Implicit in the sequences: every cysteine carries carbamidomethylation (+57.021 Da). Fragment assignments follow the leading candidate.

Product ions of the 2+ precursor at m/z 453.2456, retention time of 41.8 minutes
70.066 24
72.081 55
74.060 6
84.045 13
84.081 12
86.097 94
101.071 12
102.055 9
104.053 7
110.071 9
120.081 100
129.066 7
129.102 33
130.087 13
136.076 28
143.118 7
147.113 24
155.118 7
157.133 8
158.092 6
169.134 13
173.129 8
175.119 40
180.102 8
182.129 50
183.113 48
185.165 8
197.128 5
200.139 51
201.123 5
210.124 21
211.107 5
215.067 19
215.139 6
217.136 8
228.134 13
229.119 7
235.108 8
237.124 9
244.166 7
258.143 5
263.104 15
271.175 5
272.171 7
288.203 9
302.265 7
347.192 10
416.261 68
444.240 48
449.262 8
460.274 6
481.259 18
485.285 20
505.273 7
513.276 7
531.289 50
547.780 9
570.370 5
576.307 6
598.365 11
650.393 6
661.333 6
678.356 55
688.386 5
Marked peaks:
ion	m/z
y1	175.119
y2	288.203
y4	416.261
y5	531.289
y6	678.356
b2	228.134
y1-NH3	158.092
y2-NH3	271.175
y5-H2O	513.276
y6-NH3	661.333
b2-H2O	210.124
b2-NH3	211.107
a1	101.071
a2	200.139
precursor-H2O^2	444.240
internal GA	129.066
internal FD-CO	235.108
internal FD	263.104
imm V	72.081
imm Q-NH3	84.045
imm L/I	86.097
imm F	120.081
Proposed sequence: QVFDGAIR
Probability correct: 99%
Modified residues: none
Chemical formula: C40H64N12O12
Calculated mass: 904.4767 Da
Error: -0.0 ppm
Intensity explained: 57%
Cleavages seen: 5 of 7
Protein's organism: Ectocarpus siliculosus
Residues whose order the peaks leave open: Q1-V2, G5-A6
Likely co-fragmented peptide: VRTQLAVEIAEK [z=3] - y1 147.113, y3 347.192, y4 460.274, b4 485.285, b5 598.365, y6 688.386

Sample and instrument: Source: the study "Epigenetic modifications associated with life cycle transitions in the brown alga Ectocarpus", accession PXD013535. Origin (species): Ectocarpus siliculosus. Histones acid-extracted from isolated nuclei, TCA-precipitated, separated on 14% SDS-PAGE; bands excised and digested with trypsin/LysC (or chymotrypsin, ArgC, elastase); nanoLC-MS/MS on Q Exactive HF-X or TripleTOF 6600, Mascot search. Sample details: strain: Ec32; material: histones from isolated nuclei; extract: acid-extracted histones, SDS-PAGE gel band, protease digest. enzyme=trypsin. Tandem mass spectra were obtained on Q Exactive HF-X by means of HCD fragmentation.